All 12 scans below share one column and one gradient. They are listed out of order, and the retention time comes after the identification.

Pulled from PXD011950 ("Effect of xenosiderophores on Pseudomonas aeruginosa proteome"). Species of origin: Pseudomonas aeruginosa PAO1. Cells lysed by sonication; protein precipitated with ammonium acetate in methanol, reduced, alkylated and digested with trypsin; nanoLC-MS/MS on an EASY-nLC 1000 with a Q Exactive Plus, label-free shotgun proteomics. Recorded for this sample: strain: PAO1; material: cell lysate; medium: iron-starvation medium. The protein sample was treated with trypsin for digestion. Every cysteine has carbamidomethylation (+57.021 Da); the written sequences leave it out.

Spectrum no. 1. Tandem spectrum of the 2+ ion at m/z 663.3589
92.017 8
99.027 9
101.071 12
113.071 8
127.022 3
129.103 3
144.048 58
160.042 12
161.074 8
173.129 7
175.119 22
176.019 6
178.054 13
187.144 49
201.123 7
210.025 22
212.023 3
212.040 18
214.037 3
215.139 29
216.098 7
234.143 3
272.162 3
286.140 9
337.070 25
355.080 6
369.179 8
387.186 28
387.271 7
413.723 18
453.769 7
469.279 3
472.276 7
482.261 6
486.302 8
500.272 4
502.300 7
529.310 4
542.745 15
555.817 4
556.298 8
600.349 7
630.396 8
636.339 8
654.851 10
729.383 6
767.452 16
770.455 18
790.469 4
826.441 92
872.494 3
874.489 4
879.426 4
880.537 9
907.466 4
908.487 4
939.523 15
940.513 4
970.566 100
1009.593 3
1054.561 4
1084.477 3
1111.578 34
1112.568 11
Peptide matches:
1. TLGDLPAEERPK (confidence 0.98)
Fragment matches:
529.310 y4
729.383 y6
826.441 y7
413.723 y7 2+
939.523 y8
1054.561 y9
1111.578 y10
556.298 y10 2+
215.139 b2
272.162 b3
387.186 b4
500.272 b5
129.103 y1-H2O
369.179 b4-H2O
482.261 b5-H2O
187.144 a2
472.276 a5
654.851 precursor-NH3 2+
286.140 int LGD
Likely co-fragmented peptide: TNTELHKDLVR, charge 2, m/z 663.36; its peaks: y1 175.119, b2 216.098, y3 387.271, y4 502.300, y5 630.396, y6 767.452, y7 880.537
Eluted at 60.3 min

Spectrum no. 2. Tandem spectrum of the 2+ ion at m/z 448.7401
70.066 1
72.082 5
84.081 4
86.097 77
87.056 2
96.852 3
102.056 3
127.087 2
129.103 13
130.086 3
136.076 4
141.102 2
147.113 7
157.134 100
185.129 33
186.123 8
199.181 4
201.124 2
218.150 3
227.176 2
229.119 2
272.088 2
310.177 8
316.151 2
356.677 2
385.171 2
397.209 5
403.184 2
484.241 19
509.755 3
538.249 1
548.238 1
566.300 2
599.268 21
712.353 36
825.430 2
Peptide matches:
1. ALLDSSYK (confidence 0.99)
Fragment matches:
147.113 y1
310.177 y2
397.209 y3
484.241 y4
599.268 y5
712.353 y6
356.677 y6 2+
825.430 y7
185.129 b2
129.103 y1-H2O
130.086 y1-NH3
157.134 a2
199.181 int LL-CO
201.124 int LD-CO
227.176 int LL
229.119 int LD
316.151 int LDS
403.184 int LDSS
84.081 imm. K-NH3
86.097 imm. L/I
136.076 imm. Y
Eluted at 61.2 min

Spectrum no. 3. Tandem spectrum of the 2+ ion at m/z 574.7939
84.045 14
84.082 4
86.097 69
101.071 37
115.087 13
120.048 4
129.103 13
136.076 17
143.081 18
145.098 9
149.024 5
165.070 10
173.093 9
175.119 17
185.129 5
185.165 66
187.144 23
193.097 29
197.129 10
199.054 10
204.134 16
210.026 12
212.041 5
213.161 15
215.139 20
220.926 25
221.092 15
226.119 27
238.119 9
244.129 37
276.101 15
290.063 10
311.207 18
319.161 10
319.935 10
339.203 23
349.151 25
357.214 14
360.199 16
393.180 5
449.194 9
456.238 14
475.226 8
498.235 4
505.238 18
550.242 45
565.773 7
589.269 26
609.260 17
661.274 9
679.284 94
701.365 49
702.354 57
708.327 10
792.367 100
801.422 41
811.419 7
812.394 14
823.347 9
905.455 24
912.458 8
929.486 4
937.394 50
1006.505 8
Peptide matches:
1. AATLLETCNR (confidence 0.90)
Fragment matches:
175.119 y1
449.194 y3
550.242 y4
679.284 y5
792.367 y6
905.455 y7
1006.505 y8
143.081 b2
244.129 b3
357.214 b4
661.274 y5-H2O
226.119 b3-H2O
339.203 b4-H2O
115.087 a2
84.045 imm. E-H2O
86.097 imm. L/I
Likely co-fragmented peptide: VINDVSEMDK, charge 2, m/z 575.28; its peaks: b2 213.161, y3 393.180, y5 609.260, y6 708.327, y7 823.347, y8 937.394
Eluted at 56.4 min

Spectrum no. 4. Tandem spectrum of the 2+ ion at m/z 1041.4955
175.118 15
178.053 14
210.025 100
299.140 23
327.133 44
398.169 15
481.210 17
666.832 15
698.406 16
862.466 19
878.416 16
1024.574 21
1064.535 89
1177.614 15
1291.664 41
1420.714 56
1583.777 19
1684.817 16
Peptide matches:
1. YYATYENISDTSSGNKLR (confidence 0.99)
Fragment matches:
175.118 y1
862.466 y8
1064.535 y10
1177.614 y11
1291.664 y12
1420.714 y13
1583.777 y14
1684.817 y15
878.416 y16 2+
327.133 b2
398.169 b3
481.210 b4-H2O
299.140 a2
Eluted at 80.2 min

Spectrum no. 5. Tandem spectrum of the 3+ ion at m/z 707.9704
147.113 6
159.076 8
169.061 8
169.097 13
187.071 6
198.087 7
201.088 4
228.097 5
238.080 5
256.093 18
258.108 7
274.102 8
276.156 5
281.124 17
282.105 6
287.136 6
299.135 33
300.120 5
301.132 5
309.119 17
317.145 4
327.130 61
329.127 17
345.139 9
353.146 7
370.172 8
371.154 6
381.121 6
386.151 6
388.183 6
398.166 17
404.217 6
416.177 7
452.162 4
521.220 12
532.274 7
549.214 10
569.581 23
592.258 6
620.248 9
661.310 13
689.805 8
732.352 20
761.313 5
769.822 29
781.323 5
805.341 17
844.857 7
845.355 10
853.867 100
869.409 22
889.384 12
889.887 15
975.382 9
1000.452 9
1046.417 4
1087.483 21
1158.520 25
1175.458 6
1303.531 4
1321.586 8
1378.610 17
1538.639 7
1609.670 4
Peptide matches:
1. EGSAAPACGYASMHAEQQEK (confidence 0.99)
Fragment matches:
147.113 y1
276.156 y2
404.217 y3
532.274 y4
661.310 y5
732.352 y6
869.409 y7
1000.452 y8
1087.483 y9
1158.520 y10
1321.586 y11
1378.610 y12
689.805 y12 2+
1538.639 y13
769.822 y13 2+
1609.670 y14
805.341 y14 2+
853.867 y15 2+
889.384 y16 2+
187.071 b2
274.102 b3
345.139 b4
416.177 b5
761.313 y13-NH3 2+
844.857 y15-H2O 2+
845.355 y15-NH3 2+
169.061 b2-H2O
256.093 b3-H2O
327.130 b4-H2O
398.166 b5-H2O
159.076 a2
317.145 a4
388.183 a5
169.097 int AP
201.088 int AE
258.108 int EQ
287.136 int GSAA
329.127 int PAC
381.121 int CGY
386.151 int PACG
452.162 int ACGY
549.214 int PACGY
620.248 int PACGYA
889.887 y16 2+ isotope
Eluted at 54.5 min

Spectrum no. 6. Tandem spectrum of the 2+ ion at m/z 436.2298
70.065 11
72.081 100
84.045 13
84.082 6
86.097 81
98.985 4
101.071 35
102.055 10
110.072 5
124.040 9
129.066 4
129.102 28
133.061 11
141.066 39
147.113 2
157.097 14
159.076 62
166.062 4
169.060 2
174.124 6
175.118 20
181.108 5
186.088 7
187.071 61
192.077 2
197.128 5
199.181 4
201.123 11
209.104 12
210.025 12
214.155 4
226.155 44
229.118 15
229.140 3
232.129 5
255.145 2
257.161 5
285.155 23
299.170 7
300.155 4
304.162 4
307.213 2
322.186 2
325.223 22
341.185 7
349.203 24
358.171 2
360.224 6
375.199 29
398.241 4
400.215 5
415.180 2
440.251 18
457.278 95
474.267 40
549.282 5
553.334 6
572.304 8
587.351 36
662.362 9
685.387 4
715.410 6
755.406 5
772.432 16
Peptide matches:
1. GELDPKVN (confidence 0.99)
Fragment matches:
133.061 y1
232.129 y2
360.224 y3
457.278 y4
229.140 y4 2+
572.304 y5
685.387 y6
187.071 b2
300.155 b3
415.180 b4
440.251 y4-NH3
169.060 b2-H2O
159.076 a2
201.123 int LD-CO
226.155 int PK
229.118 int LD
325.223 int PKV
70.065 imm. P
72.081 imm. V
84.045 imm. E-H2O
84.082 imm. K-NH3
86.097 imm. L/I
102.055 imm. E
Likely co-fragmented peptide: VGQLVAER, charge 2, m/z 436.25; its peaks: b2 157.097, y1 175.118, b3 285.155, y2 304.162, y3 375.199, b4 398.241, y4 474.267, y5 587.351, y6 715.410, y7 772.432
Eluted at 43.9 min

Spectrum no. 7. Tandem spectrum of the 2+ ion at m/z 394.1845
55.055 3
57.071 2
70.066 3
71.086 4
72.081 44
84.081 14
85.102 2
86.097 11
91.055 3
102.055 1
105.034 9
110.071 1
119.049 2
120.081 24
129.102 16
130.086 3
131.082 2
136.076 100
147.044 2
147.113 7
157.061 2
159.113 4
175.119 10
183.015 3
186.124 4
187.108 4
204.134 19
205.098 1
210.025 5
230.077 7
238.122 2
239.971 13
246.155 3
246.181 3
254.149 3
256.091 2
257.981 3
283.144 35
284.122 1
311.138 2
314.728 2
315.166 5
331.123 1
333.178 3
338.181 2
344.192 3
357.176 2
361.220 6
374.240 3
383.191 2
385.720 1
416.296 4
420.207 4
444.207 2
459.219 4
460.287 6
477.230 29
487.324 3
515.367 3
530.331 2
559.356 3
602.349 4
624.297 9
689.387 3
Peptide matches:
1. YFGSEGK (confidence 0.99)
Fragment matches:
147.113 y1
204.134 y2
333.178 y3
420.207 y4
477.230 y5
624.297 y6
311.138 b2
129.102 y1-H2O
130.086 y1-NH3
186.124 y2-H2O
187.108 y2-NH3
315.166 y3-H2O
459.219 y5-H2O
283.144 a2
205.098 int FG
331.123 int GSEG
84.081 imm. K-NH3
102.055 imm. E
120.081 imm. F
136.076 imm. Y
Eluted at 36.8 min

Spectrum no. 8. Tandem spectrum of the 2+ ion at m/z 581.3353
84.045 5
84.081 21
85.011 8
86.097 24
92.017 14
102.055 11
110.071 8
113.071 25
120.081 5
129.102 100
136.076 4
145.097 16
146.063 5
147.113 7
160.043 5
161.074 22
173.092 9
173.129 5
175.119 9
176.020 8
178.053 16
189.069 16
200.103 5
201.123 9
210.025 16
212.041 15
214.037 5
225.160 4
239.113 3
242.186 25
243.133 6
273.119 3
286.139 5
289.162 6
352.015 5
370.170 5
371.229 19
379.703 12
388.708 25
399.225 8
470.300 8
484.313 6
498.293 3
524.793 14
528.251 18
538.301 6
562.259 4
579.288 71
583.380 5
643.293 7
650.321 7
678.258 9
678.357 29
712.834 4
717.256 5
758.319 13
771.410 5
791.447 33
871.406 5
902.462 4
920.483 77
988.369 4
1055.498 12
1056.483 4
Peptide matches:
1. LKEIVPSYGR (confidence 0.99)
Fragment matches:
175.119 y1
579.288 y5
678.357 y6
791.447 y7
920.483 y8
524.793 y9 2+
242.186 b2
371.229 b3
484.313 b4
583.380 b5
562.259 y5-NH3
225.160 b2-NH3
470.300 int KEIV
84.045 imm. E-H2O
84.081 imm. K-NH3
86.097 imm. L/I
102.055 imm. E
136.076 imm. Y
Eluted at 67.9 min

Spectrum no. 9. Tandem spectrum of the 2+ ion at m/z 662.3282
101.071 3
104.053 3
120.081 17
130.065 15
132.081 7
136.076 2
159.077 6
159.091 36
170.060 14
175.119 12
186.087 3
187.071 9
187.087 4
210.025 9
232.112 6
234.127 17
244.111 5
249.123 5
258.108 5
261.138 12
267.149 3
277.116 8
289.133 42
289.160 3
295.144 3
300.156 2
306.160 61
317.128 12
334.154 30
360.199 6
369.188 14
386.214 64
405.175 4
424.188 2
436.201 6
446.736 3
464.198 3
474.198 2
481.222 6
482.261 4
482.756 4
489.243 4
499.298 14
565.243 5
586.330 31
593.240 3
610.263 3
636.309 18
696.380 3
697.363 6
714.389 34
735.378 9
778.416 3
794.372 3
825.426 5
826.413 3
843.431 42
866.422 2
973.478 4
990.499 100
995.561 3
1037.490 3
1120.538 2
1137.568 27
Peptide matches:
1. WFFEQSIPNR (confidence 0.99)
Fragment matches:
175.119 y1
289.160 y2
386.214 y3
499.298 y4
586.330 y5
714.389 y6
843.431 y7
990.499 y8
1137.568 y9
334.154 b2
481.222 b3
610.263 b4
369.188 y3-NH3
696.380 y6-H2O
697.363 y6-NH3
825.426 y7-H2O
973.478 y8-NH3
1120.538 y9-NH3
306.160 a2
249.123 int FE-CO
258.108 int EQ
267.149 int FF-CO
277.116 int FE
295.144 int FF
405.175 int FEQ
424.188 int FFE
101.071 imm. Q
120.081 imm. F
159.091 imm. W
Eluted at 110.2 min

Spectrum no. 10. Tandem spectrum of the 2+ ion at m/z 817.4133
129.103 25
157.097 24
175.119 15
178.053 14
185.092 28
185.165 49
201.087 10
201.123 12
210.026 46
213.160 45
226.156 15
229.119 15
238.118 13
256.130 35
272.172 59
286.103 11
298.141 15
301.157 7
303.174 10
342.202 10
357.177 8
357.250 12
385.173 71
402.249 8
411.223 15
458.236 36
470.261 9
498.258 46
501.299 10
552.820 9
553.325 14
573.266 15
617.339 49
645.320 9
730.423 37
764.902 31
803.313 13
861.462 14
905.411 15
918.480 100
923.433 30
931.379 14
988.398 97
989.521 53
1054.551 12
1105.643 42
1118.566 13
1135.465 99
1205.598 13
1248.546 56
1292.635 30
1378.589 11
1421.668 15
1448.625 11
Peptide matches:
1. LVESSEAGMLSQVQR (confidence 0.99)
Fragment matches:
175.119 y1
303.174 y2
402.249 y3
617.339 y5
730.423 y6
861.462 y7
918.480 y8
989.521 y9
1118.566 y10
1205.598 y11
1292.635 y12
1421.668 y13
213.160 b2
342.202 b3
645.320 b6
411.223 b4-H2O
498.258 b5-H2O
185.165 a2
Likely co-fragmented peptide: SPAELFGQDDDGEPR, charge 2, m/z 816.86; its peaks: b2 185.092, b3 256.130, y2 272.172, b4 385.173, y4 458.236, y5 573.266, y7 803.313, y8 931.379, y9 988.398, y10 1135.465, y11 1248.546, y13 1448.625
Eluted at 83.3 min

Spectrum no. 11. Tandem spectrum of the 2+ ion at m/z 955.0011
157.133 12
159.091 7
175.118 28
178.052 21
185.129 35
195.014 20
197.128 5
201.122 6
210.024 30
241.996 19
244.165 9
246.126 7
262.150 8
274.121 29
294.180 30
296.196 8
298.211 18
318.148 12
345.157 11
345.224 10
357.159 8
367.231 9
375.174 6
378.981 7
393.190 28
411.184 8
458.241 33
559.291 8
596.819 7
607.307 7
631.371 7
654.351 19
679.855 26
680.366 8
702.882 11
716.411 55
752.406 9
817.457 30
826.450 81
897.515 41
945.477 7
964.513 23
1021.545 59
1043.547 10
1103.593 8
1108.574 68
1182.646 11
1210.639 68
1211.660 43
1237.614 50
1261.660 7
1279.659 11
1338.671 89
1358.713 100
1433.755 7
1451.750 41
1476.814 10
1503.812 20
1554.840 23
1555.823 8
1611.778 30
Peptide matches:
1. AIICLTESGFTPLIMSR (confidence 0.99)
Fragment matches:
175.118 y1
262.150 y2
393.190 y3
716.411 y6
817.457 y7
1021.545 y9
1108.574 y10
1237.614 y11
1338.671 y12
1451.750 y13
1611.778 y14
185.129 b2
298.211 b3
458.241 b4
157.133 a2
246.126 int IC-CO
274.121 int IC
Eluted at 122.2 min

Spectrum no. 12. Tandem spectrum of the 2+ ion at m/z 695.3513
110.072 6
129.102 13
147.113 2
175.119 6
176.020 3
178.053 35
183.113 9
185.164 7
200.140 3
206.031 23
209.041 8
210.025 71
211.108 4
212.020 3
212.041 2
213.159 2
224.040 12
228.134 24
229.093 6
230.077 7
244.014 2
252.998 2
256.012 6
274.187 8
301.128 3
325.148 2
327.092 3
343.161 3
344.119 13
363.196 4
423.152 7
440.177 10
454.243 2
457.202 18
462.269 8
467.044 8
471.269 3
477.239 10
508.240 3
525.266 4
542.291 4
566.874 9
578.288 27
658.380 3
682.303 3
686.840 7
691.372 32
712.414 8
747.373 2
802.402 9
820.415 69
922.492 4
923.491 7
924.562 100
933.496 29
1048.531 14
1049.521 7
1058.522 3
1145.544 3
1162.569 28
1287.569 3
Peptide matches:
1. LNNDIELTNSTR (confidence 0.99)
Fragment matches:
175.119 y1
363.196 y3
477.239 y4
578.288 y5
691.372 y6
820.415 y7
933.496 y8
1048.531 y9
1162.569 y10
228.134 b2
457.202 b4
802.402 y7-H2O
1145.544 y10-NH3
211.108 b2-NH3
325.148 b3-NH3
440.177 b4-NH3
682.303 b6-NH3
200.140 a2
686.840 precursor-NH3 2+
229.093 int NN
230.077 int ND
343.161 int NDI
344.119 int NND
Eluted at 63.9 min